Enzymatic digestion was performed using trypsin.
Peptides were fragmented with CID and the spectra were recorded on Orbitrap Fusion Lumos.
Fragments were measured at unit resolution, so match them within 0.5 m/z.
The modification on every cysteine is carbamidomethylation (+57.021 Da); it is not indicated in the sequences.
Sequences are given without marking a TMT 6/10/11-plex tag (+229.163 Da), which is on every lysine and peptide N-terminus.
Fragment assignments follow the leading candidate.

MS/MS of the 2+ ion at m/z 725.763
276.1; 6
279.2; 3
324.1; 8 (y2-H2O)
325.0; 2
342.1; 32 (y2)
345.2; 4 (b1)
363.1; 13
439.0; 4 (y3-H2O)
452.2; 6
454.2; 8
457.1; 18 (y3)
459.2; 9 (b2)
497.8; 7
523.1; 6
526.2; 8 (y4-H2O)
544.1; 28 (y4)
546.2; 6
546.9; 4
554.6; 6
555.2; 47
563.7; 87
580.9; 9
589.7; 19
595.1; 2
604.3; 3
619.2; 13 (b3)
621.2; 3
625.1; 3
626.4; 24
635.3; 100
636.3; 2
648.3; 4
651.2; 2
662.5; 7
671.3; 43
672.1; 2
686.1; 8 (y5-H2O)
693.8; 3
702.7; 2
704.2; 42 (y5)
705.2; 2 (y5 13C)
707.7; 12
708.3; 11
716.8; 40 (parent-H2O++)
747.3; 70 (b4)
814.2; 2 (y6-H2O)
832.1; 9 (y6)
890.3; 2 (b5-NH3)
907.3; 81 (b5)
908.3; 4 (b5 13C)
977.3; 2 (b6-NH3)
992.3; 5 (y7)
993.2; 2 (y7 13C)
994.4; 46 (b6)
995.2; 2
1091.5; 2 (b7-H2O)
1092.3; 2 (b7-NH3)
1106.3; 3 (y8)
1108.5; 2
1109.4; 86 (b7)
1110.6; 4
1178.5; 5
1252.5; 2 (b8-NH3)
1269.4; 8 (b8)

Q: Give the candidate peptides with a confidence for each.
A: DNCQCSDCY - almost certain

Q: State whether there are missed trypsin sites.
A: No missed sites.

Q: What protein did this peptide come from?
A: Gamma-butyrobetaine dioxygenase (Bbox1, Q9QZU7), residues 36 to 44.